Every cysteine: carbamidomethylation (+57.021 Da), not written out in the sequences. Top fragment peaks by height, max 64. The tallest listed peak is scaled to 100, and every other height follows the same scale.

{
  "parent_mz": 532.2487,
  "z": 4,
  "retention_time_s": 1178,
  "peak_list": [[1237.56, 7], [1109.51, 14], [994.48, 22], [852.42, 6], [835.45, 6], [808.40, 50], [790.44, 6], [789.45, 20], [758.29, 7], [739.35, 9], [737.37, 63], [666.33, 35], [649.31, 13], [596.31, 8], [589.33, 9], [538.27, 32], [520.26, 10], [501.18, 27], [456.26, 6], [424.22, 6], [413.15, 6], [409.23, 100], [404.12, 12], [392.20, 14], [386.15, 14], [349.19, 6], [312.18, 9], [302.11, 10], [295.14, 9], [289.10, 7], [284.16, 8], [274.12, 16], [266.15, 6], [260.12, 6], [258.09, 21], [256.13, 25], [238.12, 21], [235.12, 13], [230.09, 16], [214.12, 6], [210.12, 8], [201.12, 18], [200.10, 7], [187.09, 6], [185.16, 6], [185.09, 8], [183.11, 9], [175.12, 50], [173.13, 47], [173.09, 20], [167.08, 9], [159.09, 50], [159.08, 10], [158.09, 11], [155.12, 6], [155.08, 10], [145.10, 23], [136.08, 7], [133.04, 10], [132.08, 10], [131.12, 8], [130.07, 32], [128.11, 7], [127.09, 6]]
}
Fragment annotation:
m/z 175.12: y1
m/z 312.18: y2
m/z 409.23: y3
m/z 538.27: y4
m/z 666.33: y5
m/z 737.37: y6
m/z 808.40: y7
m/z 994.48: y8
m/z 1109.51: y9
m/z 1237.56: y10
m/z 173.09: b2
m/z 158.09: y1-NH3
m/z 392.20: y3-NH3
m/z 520.26: y4-H2O
m/z 649.31: y5-NH3
m/z 155.08: b2-H2O
m/z 256.13: b3-H2O
m/z 145.10: a2
m/z 159.08: internal-TG
m/z 173.13: internal-TV-CO
m/z 183.11: internal-TV-H2O
m/z 200.10: internal-AQ
m/z 201.12: internal-TV
m/z 230.09: internal-PC-CO
m/z 235.12: internal-PH
m/z 258.09: internal-PC
m/z 260.12: internal-TGT
m/z 274.12: internal-DW-CO
m/z 289.10: internal-CQ
m/z 302.11: internal-DW
m/z 386.15: internal-PCQ
m/z 404.12: internal-CQD
m/z 501.18: internal-PCQD
m/z 758.29: internal-PCQDWA
m/z 133.04: immonium C(cam)
m/z 159.09: immonium W
Likeliest peptide: ATTVTGTPCQDWAAQEPHR (confidence 99%)
Molecular formula: C89H136N28O31S | Mass error: +0.5 ppm | Explained intensity: 76% | Bond coverage: 11 of 18 | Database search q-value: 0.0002 | Protein: Plasminogen (PLG, P00747) | Residues: 494-512 | Order taken from the database: A1-T2, T3-C9

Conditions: The material is from Homo sapiens. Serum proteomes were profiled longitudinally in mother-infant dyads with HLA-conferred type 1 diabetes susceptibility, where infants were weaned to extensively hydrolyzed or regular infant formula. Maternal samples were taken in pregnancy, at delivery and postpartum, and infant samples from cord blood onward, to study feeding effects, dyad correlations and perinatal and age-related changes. Conditions of this sample: material: serum; clinical group: HLA-conferred type 1 diabetes risk; time: time of delivery. Enzyme used for proteolysis: trypsin. Fragmentation: HCD; instrument: Q Exactive HF.